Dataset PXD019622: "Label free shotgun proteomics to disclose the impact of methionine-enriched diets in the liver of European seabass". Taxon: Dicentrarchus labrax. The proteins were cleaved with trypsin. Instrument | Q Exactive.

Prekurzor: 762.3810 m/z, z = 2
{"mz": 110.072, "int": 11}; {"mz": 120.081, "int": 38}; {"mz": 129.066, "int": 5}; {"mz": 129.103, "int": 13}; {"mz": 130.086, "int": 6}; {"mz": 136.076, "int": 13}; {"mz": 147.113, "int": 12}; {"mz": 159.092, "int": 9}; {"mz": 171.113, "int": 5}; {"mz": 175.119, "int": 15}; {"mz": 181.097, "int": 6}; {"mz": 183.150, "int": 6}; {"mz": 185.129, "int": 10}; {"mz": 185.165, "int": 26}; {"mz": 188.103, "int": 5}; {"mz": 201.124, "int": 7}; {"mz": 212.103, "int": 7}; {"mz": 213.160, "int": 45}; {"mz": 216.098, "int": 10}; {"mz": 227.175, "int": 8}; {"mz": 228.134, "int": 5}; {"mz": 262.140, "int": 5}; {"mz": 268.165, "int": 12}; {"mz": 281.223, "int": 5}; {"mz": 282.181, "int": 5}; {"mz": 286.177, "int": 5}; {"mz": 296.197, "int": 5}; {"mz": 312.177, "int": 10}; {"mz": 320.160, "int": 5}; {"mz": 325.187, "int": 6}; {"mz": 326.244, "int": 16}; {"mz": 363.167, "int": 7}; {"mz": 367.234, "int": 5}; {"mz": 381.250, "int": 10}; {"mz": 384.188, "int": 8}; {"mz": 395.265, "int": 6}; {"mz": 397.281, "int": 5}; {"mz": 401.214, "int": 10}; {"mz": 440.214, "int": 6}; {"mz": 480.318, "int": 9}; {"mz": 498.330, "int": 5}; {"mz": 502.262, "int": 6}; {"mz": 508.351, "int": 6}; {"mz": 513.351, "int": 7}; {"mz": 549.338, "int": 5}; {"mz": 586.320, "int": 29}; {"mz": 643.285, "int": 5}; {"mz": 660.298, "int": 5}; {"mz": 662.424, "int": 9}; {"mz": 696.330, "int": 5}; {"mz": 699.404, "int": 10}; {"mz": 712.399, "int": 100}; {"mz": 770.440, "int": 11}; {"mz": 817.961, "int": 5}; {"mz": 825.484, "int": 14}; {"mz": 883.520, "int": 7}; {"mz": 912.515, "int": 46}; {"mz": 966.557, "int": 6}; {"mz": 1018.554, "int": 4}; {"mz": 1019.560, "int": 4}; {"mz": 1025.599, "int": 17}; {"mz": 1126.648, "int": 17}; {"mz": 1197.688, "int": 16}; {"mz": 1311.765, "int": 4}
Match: NTFMM(ox)IALPNLDK
Match confidence: 50%
Close rivals: NTFM(ox)MIALPNLDK (45%)
Neutral mass: 1522.747 Da
Explained peaks (first sequence):
120.081  Imm-F
586.320  y5
129.103  y1-H2O
147.113  y1
770.440  y7
216.098  b2
699.404  y6
883.520  y8
363.167  b3
130.086  y1-NH3
966.557  y9-CH4SO
188.103  a2
262.140  y2
Probable second peptide in the scan: VLLATLSIPITPER, 2+, precursor 761.96. Ions: y1 175.119, b2 213.160, b3 326.244, b4 397.281, y3 401.214, b5 498.330, y4 502.262, y6 712.399, y7 825.484, y8 912.515, y9 1025.599, y10 1126.648, y11 1197.688